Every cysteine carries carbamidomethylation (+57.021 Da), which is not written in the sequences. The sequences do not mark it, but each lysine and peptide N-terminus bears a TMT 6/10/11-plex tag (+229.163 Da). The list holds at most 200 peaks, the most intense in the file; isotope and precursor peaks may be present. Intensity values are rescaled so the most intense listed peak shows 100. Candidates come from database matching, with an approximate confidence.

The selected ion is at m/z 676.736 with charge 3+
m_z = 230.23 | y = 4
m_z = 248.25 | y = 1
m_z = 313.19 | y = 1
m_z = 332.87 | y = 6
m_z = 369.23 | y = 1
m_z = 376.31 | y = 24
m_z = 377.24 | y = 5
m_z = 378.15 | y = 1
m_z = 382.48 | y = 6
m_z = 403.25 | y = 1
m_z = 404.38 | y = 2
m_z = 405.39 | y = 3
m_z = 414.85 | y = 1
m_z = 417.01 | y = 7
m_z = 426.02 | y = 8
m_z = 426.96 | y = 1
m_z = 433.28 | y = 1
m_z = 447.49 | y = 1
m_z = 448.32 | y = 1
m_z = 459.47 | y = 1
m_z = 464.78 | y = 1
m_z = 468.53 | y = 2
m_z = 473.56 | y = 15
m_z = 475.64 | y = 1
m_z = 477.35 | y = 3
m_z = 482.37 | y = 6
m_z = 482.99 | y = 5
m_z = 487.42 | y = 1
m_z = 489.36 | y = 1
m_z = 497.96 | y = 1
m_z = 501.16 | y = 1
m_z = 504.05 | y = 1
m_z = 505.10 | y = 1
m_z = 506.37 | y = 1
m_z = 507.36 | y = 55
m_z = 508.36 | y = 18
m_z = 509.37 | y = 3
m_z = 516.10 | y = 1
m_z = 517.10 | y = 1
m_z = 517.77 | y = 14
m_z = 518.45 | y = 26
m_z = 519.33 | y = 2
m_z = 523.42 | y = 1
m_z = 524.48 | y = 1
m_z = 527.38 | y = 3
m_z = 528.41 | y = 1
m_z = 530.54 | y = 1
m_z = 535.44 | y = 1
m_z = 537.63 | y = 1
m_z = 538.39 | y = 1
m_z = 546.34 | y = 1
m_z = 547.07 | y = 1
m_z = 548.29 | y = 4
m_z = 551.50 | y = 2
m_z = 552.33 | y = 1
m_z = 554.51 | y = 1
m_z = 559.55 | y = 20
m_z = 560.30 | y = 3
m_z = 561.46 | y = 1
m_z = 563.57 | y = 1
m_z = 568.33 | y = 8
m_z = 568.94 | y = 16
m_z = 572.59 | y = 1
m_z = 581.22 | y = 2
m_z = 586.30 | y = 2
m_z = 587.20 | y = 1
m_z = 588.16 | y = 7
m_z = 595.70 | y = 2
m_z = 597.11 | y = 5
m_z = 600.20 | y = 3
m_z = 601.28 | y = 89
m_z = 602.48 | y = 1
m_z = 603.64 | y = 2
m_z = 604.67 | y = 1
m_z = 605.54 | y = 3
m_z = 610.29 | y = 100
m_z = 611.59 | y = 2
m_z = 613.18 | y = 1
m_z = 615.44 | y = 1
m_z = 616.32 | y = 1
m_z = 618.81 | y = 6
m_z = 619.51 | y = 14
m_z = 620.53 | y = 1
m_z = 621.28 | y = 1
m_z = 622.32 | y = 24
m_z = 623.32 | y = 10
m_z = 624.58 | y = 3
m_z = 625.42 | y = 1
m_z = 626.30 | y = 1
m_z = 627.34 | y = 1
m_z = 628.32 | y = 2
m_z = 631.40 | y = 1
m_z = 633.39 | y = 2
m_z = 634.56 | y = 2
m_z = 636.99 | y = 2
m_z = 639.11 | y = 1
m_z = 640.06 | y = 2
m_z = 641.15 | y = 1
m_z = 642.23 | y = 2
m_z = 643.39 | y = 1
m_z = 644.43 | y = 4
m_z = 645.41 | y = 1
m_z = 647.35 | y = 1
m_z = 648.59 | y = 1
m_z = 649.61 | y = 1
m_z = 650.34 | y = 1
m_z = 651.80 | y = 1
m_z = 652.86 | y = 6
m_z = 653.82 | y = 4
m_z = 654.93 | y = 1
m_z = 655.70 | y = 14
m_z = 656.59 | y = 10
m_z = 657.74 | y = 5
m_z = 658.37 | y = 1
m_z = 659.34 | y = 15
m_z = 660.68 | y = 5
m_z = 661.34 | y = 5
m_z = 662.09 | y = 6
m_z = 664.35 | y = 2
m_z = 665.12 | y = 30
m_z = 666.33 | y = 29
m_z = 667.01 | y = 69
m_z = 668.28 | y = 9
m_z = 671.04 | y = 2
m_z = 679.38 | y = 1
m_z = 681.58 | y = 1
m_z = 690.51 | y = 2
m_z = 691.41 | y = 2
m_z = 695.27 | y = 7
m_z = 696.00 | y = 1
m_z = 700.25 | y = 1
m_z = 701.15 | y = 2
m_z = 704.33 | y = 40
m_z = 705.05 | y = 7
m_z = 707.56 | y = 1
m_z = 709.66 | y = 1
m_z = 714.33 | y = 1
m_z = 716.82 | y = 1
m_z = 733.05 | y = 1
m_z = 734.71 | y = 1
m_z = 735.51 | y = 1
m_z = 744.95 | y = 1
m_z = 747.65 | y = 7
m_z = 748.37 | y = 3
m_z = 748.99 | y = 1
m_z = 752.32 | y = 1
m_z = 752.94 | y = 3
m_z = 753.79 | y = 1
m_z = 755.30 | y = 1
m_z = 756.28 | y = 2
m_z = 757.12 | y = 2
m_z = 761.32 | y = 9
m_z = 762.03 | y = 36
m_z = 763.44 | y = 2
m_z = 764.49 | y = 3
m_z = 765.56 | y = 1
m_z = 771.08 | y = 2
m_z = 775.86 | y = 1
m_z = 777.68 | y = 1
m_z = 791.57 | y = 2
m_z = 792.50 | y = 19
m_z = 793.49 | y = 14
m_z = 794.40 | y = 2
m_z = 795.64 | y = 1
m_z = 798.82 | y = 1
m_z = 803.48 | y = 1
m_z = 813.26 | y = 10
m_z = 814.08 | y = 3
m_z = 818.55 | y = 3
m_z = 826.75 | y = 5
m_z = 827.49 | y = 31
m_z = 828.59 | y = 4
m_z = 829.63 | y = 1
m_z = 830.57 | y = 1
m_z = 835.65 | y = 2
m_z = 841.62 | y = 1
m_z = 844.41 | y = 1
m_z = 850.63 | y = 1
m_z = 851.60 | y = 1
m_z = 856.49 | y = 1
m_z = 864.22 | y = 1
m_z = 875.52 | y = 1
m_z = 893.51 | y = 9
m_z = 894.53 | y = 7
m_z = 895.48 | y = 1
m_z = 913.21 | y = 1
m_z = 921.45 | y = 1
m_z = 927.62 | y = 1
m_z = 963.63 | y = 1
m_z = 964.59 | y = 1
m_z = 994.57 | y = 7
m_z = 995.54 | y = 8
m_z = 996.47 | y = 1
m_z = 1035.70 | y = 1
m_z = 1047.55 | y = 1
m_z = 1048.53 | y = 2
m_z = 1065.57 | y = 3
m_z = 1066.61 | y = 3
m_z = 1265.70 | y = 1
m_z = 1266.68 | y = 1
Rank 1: AIIHVSLATTLGDMK (confidence 0.99)
Mods: only the fixed ones
Calculated monoisotopic mass: 2027.1855 Da
Backbone bonds with an ion: 10 of 14
Protein: Tonsoku-like protein (TONSL, Q96HA7)
Residues: 352-366
Organism: Homo sapiens
Observed mass: 2027.186 Da
Annotated peaks: 507.36 y2+, 704.33 b12++, 376.31 y1+, 622.32 y3+, 559.55 b9-H2O++, 792.50 y5+, 508.36 y2+ isotope, 473.56 b7-H2O++, 517.77 b8++, 623.32 y3+ isotope, 893.51 y6+, 761.32 b13++, 568.33 b9++, 994.57 y7+, 482.37 b7++, 661.34 y4-H2O+, 377.24 y1+ isotope, 1065.57 y8+, 527.38 b3+, 1066.61 y8+ isotope, 664.35 b4+, 633.39 y10++, 528.41 b3+ isotope

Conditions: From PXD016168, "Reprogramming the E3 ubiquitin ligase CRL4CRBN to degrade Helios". Species of origin: Homo sapiens. Sample conditions: run type: fraction series; strain: Jurkat; material: cells; health: T-cell acute lymphoblastic leukemia cell line; time: 4 hours; tmt channels: vehicle (DMSO) x3, ALV1 1 µM, ALV2 1 µM; fraction: 2. Proteolysis: trypsin. Instrument = Orbitrap Fusion Lumos; fragmentation = CID. Fragment tolerance: 0.5 m/z.